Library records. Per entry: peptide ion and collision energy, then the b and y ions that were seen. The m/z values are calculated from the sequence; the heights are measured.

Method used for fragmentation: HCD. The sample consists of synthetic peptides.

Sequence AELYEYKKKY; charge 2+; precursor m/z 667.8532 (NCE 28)
182.0812 60 y1
201.0870 749 b2
310.1761 280 y2
314.1711 400 b3
429.7396 20 y6^2
438.2711 180 y3
511.2713 250 y7^2
566.3661 130 y4
567.8134 959 y8^2
577.3162 999 b9^2
606.2770 100 b5
632.3346 190 y9^2
729.4294 270 y5
769.3403 60 b6
858.4720 420 y6
897.4352 30 b7
1021.5353 539 y7
1025.5303 210 b8
1134.6194 260 y8
1153.6252 20 b9
1263.6620 10 y9

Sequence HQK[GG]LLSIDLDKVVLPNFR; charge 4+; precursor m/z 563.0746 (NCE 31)
175.1190 70 y1
266.1248 80 b2
267.1452 200 y4^2
311.1770 80 b4^2
322.1874 50 y2
323.6872 40 y5^2
367.7190 110 b5^2
411.2350 80 b6^2
436.2303 70 y3
486.8031 40 y8^2
508.2627 80 b3
525.2905 70 b8^2
533.2831 999 y4
535.3104 50 b13^3
544.3166 90 y9^2
600.8586 100 y10^2
621.3467 200 b4
639.3461 40 b10^2
646.3671 320 y5
658.3721 380 y11^2
703.3936 80 b11^2
714.9141 200 y12^2
734.4308 120 b5
745.4355 500 y6
752.9277 160 b12^2
758.4301 659 y13^2
802.4620 170 b13^2
814.9722 140 y14^2
821.4628 60 b6
844.5040 210 y7
1087.6259 60 y9

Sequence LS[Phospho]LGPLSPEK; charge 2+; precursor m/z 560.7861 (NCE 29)
147.1128 100 y1
276.1554 40 y2
281.0897 150 b2
335.6921 240 y6^2
364.2029 190 y7^2
373.2082 539 y3
420.7449 30 y8^2
451.1952 50 b4
460.2402 420 y4
573.3243 70 y5
670.3770 509 y6
727.3985 999 y7
840.4825 280 y8
1007.4809 150 y9

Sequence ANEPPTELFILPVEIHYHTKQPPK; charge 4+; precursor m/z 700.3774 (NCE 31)
147.1128 80 y1
171.1128 40 y3^2
186.0873 250 b2
244.1656 110 y2
315.1299 120 b3
341.2183 699 y3
469.2769 40 y4
525.2877 220 y13^3
562.9824 30 y14^3
568.3040 40 y9^2
597.3719 30 y5
624.8460 70 y10^2
689.3673 130 y11^2
698.4196 40 y6
701.0300 40 b18^3
738.9016 80 y12^2
787.4279 999 y13^2
828.7932 220 y21^3
843.9699 210 y14^2
852.4098 180 b8
900.5120 130 y15^2
974.0462 50 y16^2
998.5418 70 y8
999.4782 170 b9
1030.5883 30 y17^2
1112.5623 80 b10
1135.6007 60 y9
1145.6333 20 y19^2
1248.6848 20 y10
1377.7274 10 y11

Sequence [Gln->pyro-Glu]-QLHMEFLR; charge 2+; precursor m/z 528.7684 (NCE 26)
175.1190 160 y1
225.1234 20 b2
288.2030 90 y2
362.1823 829 b3
416.7104 999 y6^2
435.2714 290 y3
473.2524 20 y7^2
493.2228 200 b4
564.3140 599 y4
622.2654 190 b5
695.3545 799 y5
769.3338 120 b6
832.4134 60 y6
882.4178 40 b7